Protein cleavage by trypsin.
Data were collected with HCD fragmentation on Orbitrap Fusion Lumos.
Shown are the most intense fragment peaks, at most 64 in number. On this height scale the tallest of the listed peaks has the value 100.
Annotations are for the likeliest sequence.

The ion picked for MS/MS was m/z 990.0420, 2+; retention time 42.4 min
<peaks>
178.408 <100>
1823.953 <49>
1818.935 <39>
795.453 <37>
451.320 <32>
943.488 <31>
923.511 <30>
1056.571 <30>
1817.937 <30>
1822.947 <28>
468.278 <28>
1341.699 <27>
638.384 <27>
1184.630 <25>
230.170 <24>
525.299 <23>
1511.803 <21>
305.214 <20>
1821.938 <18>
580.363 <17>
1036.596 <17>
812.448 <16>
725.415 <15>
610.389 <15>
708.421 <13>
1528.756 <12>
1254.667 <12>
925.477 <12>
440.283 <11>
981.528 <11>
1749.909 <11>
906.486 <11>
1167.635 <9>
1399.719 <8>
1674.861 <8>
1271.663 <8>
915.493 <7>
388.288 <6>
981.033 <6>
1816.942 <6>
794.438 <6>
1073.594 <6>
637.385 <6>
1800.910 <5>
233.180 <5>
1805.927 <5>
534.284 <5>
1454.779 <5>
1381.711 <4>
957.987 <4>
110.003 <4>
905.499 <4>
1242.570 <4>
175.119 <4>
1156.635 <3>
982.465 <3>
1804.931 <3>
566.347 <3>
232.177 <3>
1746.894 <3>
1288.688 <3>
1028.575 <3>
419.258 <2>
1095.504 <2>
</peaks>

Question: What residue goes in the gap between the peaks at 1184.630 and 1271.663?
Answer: Observed difference: 87.033. Matching residue: serine (S). Residue mass: 87.032.

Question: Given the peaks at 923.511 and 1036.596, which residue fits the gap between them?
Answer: The separation is 113.085, consistent with leucine or isoleucine (L/I) at residue mass 113.084.

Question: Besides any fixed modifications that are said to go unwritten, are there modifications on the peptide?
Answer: Yes, namely a TMTpro tag on the N-terminus and a TMTpro tag on K12.

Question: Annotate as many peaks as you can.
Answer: y1 +K(tmtpro) 451.320, y2 +E 580.363, y3 +Q 708.421, y4 +S 795.453, y5 +Q 923.511, y6 +I 1036.596, y7 +M 1167.635, y8 +S 1254.667, y9 +S 1341.699, y10 +I 1454.779, y11 +G 1511.803, b1 +(tmtpro)-Y 468.278, b2 +G 525.299, b3 +I 638.384, b4 +S 725.415, b5 +S 812.448, b6 +M 943.488, b7 +I 1056.571, b8 +Q 1184.630, b9 +S 1271.663, b10 +Q 1399.719, b11 +E 1528.756, y5-18 905.499, y5-17 906.486, b5-18 794.438, b6-18 925.477, b10-18 1381.711, a1 440.283, a3 610.389, a6 915.493, a7 1028.575, a8 1156.635, precursor-18^2+ 981.033, precursor-17^2+ 981.528, intact tag 305.214

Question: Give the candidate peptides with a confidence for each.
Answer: (tmtpro)-YGISSMIQSQEK(tmtpro)
Estimated confidence: 99%

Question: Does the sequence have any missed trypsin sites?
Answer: Missed cleavages: none.